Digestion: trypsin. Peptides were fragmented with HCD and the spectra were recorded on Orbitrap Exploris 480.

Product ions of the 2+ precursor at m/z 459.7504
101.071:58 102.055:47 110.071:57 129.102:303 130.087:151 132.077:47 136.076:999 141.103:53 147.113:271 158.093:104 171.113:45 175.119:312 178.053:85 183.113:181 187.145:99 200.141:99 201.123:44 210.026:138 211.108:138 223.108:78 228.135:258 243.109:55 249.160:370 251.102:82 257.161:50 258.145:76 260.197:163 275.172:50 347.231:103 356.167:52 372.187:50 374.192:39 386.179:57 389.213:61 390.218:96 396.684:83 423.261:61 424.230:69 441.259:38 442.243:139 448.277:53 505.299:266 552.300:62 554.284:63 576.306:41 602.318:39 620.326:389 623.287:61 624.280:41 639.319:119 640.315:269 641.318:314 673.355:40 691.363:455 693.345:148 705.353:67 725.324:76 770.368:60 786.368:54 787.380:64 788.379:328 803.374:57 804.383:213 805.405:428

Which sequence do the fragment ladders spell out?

Since the precursor at m/z 459.7504 has charge 2+, its neutral mass is 917.486 Da.

y ladder, starting at 19.018 for water plus a proton, read from the C-terminus:
y1 147.113: +128.095 = K
y2 260.197: +113.084 = L/I
y3 347.231: +87.034 = S
y4 448.277: +101.046 = T
y5 505.299: +57.022 = G
y6 620.326: +115.027 = a gap consistent with D
y7 691.363: +71.037 = A
y8 805.405: +114.042 = N
Interval from the last y ion to the full peptide (MH+): 113.09 = L/I

What the steps support is LNA[115.027 Da]GTSLK; they leave the rest open. Read L as L or I.

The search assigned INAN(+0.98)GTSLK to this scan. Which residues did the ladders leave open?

- N(+0.98): calculated 115.027, observed 115.027
Its calculated mass is 917.482 Da, and the precursor gives 917.486.

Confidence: high
Assigned peaks:
691.363,y7
805.405,y8
620.326,y6
788.379,y8-NH3
129.102,y1-H2O
147.113,y1
505.299,y5
228.135,b2
260.197,y2
130.087,y1-NH3
211.108,b2-NH3
347.231,y3
200.141,a2
448.277,y4
673.355,y7-H2O
602.318,y6-H2O